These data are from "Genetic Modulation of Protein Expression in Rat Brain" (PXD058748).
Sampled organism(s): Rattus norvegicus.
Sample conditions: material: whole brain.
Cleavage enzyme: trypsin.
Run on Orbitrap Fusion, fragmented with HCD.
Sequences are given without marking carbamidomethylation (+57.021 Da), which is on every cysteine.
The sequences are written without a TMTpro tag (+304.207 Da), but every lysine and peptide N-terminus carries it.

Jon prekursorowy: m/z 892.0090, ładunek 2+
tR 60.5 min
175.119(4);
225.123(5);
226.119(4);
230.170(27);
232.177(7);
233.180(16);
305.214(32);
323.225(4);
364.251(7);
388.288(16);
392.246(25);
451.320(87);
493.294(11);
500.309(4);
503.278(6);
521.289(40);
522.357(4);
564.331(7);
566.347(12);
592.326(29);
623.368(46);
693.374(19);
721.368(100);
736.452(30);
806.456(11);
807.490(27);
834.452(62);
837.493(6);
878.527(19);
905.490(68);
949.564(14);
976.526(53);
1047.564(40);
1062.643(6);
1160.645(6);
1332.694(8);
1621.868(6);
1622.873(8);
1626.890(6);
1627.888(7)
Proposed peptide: SEAELAAALGDK (99%)
Theoretical neutral mass: 1782.0020 Da
Precursor error: +0.8 ppm
Share of listed intensity explained: 86%
Cleavages seen: 11 of 11
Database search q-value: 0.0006
Protein: Lamin B2 (Lmnb2, D3ZLC1)
Location: 155-166
Taxon: Rattus norvegicus
Assignments: whole tag (305.21) | a1 (364.25) | b1 (392.25) | y1 (451.32) | a2 (493.29) | b2-H2O (503.28) | b2 (521.29) | a3 (564.33) | y2 (566.35) | b3 (592.33) | y3 (623.37) | a4 (693.37) | b4 (721.37) | y4 (736.45) | a5 (806.46) | y5 (807.49) | b5 (834.45) | y6 (878.53) | b6 (905.49) | y7 (949.56) | b7 (976.53) | b8 (1047.56) | y8 (1062.64) | b9 (1160.65) | b11 (1332.69)